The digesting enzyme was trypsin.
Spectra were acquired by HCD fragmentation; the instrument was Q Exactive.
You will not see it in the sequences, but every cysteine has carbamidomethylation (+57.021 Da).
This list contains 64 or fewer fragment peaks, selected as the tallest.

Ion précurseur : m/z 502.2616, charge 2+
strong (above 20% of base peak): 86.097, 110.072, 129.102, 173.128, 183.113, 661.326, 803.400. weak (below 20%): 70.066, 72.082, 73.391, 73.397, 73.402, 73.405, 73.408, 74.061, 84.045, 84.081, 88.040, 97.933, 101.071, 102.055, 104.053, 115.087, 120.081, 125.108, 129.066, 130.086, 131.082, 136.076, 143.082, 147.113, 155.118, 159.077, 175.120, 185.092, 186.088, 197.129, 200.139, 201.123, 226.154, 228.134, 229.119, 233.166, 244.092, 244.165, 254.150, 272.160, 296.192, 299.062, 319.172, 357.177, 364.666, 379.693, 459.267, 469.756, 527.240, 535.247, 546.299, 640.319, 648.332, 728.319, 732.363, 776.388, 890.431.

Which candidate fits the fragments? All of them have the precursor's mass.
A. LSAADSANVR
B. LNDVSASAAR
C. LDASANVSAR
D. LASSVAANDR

Chosen: A (LSAADSANVR).

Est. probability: 99%
Labelled peaks: 86.097 is Imm-L/I; 661.326 is y6; 183.113 is b2-18; 173.128 is a2; 803.400 is y8; 201.123 is b2; 732.363 is y7; 546.299 is y5; 254.150 is b3-18; 72.082 is Imm-V; 175.120 is y1; 890.431 is y9; 143.082 is AA internal; 159.077 is SA internal; 115.087 is AA-28 internal; 131.082 is SA-28 internal; 459.267 is y4; 272.160 is b3; 88.040 is Imm-D; 244.165 is a3; 186.088 is AN internal